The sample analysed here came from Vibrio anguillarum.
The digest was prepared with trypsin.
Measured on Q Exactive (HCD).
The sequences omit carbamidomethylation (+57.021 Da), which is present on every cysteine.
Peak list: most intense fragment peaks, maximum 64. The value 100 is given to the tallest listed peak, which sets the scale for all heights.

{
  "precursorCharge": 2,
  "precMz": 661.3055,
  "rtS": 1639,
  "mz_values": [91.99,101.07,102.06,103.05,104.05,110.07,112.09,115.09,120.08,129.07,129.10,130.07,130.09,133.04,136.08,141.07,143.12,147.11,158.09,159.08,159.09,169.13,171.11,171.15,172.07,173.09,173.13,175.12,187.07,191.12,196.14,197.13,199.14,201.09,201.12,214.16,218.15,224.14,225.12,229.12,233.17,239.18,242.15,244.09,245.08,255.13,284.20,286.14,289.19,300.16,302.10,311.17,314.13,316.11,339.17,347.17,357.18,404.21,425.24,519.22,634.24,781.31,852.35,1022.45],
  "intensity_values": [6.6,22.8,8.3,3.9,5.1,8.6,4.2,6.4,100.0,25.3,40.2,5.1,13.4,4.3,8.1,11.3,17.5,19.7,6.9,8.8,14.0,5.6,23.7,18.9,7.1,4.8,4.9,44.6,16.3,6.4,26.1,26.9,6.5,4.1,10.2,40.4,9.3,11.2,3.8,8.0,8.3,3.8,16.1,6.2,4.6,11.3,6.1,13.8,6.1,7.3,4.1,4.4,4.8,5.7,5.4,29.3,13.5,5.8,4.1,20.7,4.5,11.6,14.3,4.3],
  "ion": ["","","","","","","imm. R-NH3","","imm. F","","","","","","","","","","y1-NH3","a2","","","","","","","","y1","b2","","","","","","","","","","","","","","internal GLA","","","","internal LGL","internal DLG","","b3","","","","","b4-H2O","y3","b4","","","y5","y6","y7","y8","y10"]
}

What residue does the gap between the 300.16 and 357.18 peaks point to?
Observed difference: 57.02. Matching residue: glycine (G). Residue mass: 57.02.

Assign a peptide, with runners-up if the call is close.
ADLGLAFDGDGDR
Match probability: 99%
Alternatives: none

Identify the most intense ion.
m/z 120.08 is assigned as imm. F, that is, the immonium ion of phenylalanine.

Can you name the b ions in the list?
b2, b3 and b4.

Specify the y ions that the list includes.
y1, y3, y5, y6, y7, y8 and y10.

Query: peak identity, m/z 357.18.
That peak, m/z 357.18, is b4: the first 4 residues (ADLG), charge 1+.